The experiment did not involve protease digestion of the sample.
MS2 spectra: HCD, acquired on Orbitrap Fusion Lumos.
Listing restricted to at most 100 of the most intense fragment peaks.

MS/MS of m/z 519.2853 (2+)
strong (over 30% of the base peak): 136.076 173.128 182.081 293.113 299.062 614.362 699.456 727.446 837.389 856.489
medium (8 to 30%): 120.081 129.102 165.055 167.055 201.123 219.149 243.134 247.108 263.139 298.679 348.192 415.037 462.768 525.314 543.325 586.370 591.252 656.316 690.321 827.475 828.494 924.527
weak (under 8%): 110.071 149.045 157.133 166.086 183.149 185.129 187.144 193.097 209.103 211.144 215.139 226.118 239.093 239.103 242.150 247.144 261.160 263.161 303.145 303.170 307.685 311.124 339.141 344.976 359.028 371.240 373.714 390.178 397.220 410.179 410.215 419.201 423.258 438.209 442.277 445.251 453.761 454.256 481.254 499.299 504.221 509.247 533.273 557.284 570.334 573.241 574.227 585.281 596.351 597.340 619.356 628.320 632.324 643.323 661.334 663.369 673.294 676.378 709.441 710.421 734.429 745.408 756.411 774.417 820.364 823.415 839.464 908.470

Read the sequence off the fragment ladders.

Precursor: m/z 519.2853; charge: 2+; neutral mass: 1036.556 Da.

b ions, from the N-terminus, starting at a proton (1.007):
b? 371.240: +370.233 = residues left unassigned
b? 442.277: +71.037 = A
b? 543.325: +101.048 = T
b? 614.362: +71.037 = A
b? 727.446: +113.084 = L/I
b? 856.489: +129.043 = E
Last b ion to MH+ minus water: 163.06 = Y

Partial sequence: <gap 370.233>ATALEY. Each L may be isoleucine.

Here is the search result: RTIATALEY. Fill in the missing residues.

370.233: RTI, 370.233 by calculation
Calculated mass 1036.555 Da; observed 1036.556 Da.

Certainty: confident, 99%
Identified fragments: 182.081 = y1, 311.124 = y2, 371.240 = b3, 442.277 = b4, 543.325 = b5, 614.362 = b6, 307.685 = b6++, 727.446 = b7, 856.489 = b8, 293.113 = y2-H2O, 525.314 = b5-H2O, 263.161 = b5-H2O++, 596.351 = b6-H2O, 597.340 = b6-NH3, 298.679 = b6-H2O++, 709.441 = b7-H2O, 710.421 = b7-NH3, 839.464 = b8-NH3, 586.370 = a6, 699.456 = a7, 828.494 = a8, 157.133 = int IA-CO, 185.129 = int IA, 187.144 = int TI-CO, 215.139 = int TI, 243.134 = int LE, 136.076 = immonium Y
Apparently also in the isolation window: SLFVSNHAY, 2+, precursor 519.26. Ions: 201.123 = b2, 348.192 = b3, 390.178 = y3, 504.221 = y4, 591.252 = y5, 690.321 = y6, 837.389 = y7